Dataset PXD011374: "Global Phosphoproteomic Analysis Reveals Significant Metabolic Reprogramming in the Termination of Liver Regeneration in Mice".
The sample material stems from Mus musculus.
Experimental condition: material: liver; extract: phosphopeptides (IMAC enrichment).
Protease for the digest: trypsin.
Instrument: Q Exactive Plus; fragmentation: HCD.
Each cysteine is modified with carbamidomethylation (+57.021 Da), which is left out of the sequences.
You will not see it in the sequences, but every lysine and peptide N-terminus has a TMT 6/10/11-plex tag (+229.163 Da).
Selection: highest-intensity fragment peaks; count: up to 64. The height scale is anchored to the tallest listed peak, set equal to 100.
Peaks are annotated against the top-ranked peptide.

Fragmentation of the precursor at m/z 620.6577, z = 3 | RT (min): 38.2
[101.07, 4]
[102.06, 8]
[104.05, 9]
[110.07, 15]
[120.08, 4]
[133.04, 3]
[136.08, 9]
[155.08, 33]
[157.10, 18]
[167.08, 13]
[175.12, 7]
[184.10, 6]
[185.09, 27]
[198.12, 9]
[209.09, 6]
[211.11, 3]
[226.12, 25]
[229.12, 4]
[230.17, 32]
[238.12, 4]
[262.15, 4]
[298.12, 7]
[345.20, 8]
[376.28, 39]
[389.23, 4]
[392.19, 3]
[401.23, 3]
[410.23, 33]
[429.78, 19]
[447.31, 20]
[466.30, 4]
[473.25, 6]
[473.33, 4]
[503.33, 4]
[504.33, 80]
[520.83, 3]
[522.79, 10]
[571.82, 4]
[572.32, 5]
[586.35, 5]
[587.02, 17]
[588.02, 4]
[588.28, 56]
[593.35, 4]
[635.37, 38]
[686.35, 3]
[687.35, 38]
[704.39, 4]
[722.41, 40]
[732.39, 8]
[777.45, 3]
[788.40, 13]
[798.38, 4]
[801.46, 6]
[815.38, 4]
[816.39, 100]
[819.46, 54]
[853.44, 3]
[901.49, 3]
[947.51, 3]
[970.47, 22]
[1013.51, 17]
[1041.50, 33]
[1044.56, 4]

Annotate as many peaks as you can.
376.28 is y1 +K, 447.31 is y2 +A, 504.33 is y3 +G, 635.37 is y4 +M, 722.41 is y5 +S, 819.46 is y6 +P, 410.23 is y6 2+, 947.51 is y8 +GA, 522.79 is y9 2+ +P, 345.20 is b1 +D, 473.25 is b2 +Q, 588.28 is b3 +D, 687.35 is b4 +V, 816.39 is b5 +E, 970.47 is b7 +PG, 1041.50 is b8 +A, 704.39 is y5-H2O, 401.23 is y6-H2O 2+, 798.38 is b5-H2O, 788.40 is a5, 1013.51 is a8, 155.08 is int PG, 157.10 is int PS-CO, 167.08 is int PS-H2O, 185.09 is int PS, 211.11 is int VE-H2O, 226.12 is int PGA, 229.12 is int VE, 101.07 is imm. Q, 102.06 is imm. E, 104.05 is imm. M, 230.17 is tag ion

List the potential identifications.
{"DQDVEPGAPSMGAK": "99%"}

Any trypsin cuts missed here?
The peptide contains none.

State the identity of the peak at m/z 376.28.
At m/z 376.28 the ion is y1, which denotes the last residue (K), charge 1+.

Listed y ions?
y1, y2, y3, y4, y5, y6, y8 and y9.